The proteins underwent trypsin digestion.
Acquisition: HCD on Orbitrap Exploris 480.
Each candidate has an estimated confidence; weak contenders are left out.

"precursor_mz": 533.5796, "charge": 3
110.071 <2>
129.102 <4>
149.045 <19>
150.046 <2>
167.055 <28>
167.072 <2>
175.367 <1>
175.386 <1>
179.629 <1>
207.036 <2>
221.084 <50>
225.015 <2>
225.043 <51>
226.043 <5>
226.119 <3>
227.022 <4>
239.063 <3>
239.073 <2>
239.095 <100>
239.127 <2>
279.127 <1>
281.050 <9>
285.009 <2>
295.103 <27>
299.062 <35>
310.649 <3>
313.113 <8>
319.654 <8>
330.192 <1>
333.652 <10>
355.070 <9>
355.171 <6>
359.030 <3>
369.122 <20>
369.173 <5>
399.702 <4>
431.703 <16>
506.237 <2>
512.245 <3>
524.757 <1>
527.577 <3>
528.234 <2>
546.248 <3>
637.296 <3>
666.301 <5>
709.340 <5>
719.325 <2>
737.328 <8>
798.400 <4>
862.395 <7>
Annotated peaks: 637.296 is y5 | 862.395 is y7 +PQ | 431.703 is y7^2+ | 666.301 is b5 | 333.652 is b5^2+ | 737.328 is b6 +A | 369.173 is b6^2+ | 546.248 is b9^2+ +PQE | 129.102 is y1-H2O | 798.400 is y7-CH4SO | 399.702 is y7-CH4SO^2+ | 719.325 is b6-H2O | 709.340 is a6 | 512.245 is precursor-CH4SO^3+ | 527.577 is precursor-H2O^3+ | 110.071 is immonium H
Likeliest peptide: ENREHAPQEVM(+15.99)DK [probable]
Modifications: oxidation on M11 | Monoisotopic mass: 1597.7155 Da | Precursor error: +0.9 ppm | Explained intensity: 17% | Backbone bonds with an ion: 4 of 12 | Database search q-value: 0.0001 | Measured neutral mass: 1597.717 Da | Order taken from the database: E1-H5, P7-Q8, V10-K13